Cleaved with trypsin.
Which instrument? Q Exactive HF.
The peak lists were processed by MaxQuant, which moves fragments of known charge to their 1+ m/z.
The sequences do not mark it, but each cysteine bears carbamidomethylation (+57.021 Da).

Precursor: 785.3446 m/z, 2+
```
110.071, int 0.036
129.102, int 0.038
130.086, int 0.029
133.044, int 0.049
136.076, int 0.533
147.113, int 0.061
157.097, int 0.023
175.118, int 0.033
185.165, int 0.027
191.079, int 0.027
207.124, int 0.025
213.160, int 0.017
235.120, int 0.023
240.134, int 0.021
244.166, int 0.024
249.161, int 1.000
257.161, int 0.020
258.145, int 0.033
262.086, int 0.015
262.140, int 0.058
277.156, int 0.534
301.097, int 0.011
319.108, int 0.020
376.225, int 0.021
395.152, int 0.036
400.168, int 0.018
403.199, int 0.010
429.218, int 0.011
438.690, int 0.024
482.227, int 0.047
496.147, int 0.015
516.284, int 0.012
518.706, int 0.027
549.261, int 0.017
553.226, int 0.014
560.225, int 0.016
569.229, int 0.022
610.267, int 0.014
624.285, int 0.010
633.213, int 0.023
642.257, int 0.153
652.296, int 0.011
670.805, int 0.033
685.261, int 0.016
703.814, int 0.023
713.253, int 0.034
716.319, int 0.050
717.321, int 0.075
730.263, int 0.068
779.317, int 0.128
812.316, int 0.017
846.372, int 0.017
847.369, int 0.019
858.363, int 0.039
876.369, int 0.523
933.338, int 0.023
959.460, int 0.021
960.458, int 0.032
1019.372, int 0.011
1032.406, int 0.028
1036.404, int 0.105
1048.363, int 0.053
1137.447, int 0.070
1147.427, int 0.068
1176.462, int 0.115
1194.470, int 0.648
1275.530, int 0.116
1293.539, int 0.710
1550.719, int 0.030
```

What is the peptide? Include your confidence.
  YIVGTCPHCGYDK [99%]

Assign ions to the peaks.
- 110.07: H immonium
- 129.10: y1-H2O
- 130.09: y1-NH3
- 133.04: C(cam) immonium
- 136.08: Y immonium
- 147.11: y1
- 157.10: int VG
- 185.17: int IV-CO
- 207.12: int PH-CO
- 213.16: int IV
- 235.12: int PH
- 240.13: int VGT-H2O
- 249.16: a2
- 258.15: int VGT
- 262.09: int TC
- 262.14: y2
- 277.16: b2
- 301.10: int GTC-H2O
- 319.11: int GTC
- 376.23: b3
- 395.15: int CPH
- 438.69: y7(2+)
- 482.23: y4
- 516.28: b5-H2O
- 518.71: y8(2+)
- 560.23: y9-H2O(2+)
- 569.23: y9(2+)
- 642.26: y5
- 703.81: y12(2+)
- 730.26: int PHCGYD
- 779.32: y6
- 858.36: y7-H2O
- 876.37: y7
- 1019.37: y8-NH3
- 1036.40: y8
- 1137.45: y9
- 1176.46: y10-H2O
- 1194.47: y10
- 1275.53: y11-H2O
- 1293.54: y11

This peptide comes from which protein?
Methionine--tRNA ligase (metG, A0ABY3Z3T8), residues 138 to 150.

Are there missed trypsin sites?
None.